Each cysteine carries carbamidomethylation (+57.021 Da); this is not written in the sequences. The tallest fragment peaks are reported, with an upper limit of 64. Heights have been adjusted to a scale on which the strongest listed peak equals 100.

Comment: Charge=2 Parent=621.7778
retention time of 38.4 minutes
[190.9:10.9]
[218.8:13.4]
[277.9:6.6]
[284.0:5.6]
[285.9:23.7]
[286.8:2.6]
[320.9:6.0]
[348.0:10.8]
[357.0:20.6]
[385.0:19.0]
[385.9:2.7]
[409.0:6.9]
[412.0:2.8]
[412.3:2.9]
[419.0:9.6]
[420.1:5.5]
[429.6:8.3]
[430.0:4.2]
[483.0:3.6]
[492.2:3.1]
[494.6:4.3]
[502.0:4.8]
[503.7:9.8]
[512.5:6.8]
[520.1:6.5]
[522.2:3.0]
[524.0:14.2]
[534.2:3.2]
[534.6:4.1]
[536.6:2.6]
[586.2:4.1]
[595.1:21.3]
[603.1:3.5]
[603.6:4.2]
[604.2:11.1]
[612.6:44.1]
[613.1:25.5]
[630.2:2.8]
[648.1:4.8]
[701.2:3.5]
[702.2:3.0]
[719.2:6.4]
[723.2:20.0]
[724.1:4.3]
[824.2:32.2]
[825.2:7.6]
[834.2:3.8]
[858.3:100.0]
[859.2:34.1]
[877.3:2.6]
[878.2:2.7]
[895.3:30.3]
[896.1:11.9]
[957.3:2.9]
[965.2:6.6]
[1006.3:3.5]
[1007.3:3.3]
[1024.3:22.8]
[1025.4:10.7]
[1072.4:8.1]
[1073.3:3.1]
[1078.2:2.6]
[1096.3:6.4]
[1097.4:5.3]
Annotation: 277.9 (y2 +MK) | 409.0 (y3 +M) | 524.0 (y4 +D) | 595.1 (y5 +A) | 723.2 (y6 +Q) | 824.2 (y7 +T) | 895.3 (y8 +A) | 1024.3 (y9 +E) | 586.2 (y10 2+ +F) | 218.8 (b2 +AF) | 348.0 (b3 +E) | 419.0 (b4 +A) | 520.1 (b5 +T) | 648.1 (b6 +Q) | 719.2 (b7 +A) | 834.2 (b8 +D) | 965.2 (b9 +M) | 1096.3 (b10 +M) | 877.3 (y8-H2O) | 878.2 (y8-NH3) | 1006.3 (y9-H2O) | 503.7 (y9-H2O 2+) | 502.0 (b5-H2O) | 630.2 (b6-H2O) | 701.2 (b7-H2O) | 1078.2 (b10-H2O) | 190.9 (a2) | 612.6 (precursor-H2O 2+) | 724.1 (y6 iso1) | 825.2 (y7 iso1) | 896.1 (y8 iso1) | 1025.4 (y9 iso1) | 1097.4 (b10 iso1)
Leading candidate: AFEATQADMMK (99%)
Calculated monoisotopic mass: 1241.5420 Da | Matched intensity: 51% | Backbone bonds with an ion: 10 of 10 | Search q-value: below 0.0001

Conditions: Species: Rhizobium cf. leguminosarum. Peptides were generated by digestion with trypsin. Mass spectrometer: LTQ Orbitrap Elite. Fragmentation method: CID. Fragment masses are of low resolution, good to about 0.5 m/z.